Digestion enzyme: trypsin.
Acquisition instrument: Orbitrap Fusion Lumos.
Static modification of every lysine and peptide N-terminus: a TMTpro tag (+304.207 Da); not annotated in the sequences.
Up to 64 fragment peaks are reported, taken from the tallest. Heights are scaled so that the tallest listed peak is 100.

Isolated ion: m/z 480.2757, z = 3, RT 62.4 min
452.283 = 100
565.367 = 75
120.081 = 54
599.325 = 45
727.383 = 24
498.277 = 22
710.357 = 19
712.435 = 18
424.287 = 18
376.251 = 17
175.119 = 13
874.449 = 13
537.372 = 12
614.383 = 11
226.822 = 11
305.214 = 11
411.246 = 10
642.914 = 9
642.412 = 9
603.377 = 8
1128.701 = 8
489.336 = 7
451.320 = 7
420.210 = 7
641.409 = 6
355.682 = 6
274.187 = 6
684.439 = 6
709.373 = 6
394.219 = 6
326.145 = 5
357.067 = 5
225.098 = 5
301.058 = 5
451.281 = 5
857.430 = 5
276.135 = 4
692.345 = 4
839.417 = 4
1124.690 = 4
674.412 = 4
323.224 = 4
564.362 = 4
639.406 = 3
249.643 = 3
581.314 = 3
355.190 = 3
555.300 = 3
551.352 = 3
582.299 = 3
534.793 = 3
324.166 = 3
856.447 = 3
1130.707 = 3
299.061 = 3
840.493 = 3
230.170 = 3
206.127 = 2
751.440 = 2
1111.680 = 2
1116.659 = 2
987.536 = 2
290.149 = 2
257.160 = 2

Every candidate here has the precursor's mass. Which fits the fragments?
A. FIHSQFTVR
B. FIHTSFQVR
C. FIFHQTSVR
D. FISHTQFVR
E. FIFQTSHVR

The answer is FIFQTSHVR, option E. Matched b and y ions: 6 for A, 6 for B, 8 for C, 7 for D and 14 for E.

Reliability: 99%
Ions assigned: imm(F) 120.081, y1 175.119, y3^2+ 206.127, internal-SH 225.098, y4^2+ 249.643, y2-NH3 257.160, y2 274.187, internal-FQ 276.135, cleaved tag 305.214, internal-SHV 324.166, internal-TSH 326.145, y6-H2O^2+ 355.190, y6-NH3^2+ 355.682, y3-NH3 394.219, y3 411.246, a1 424.287, b1 452.283, y4 498.277, a2 537.372, b2 565.367, y5-H2O 581.314, y5-NH3 582.299, y5 599.325, a3 684.439, y6-H2O 709.373, y6-NH3 710.357, b3 712.435, y6 727.383, b4 840.493, y7-H2O 856.447, y7-NH3 857.430, y7 874.449, y8 987.536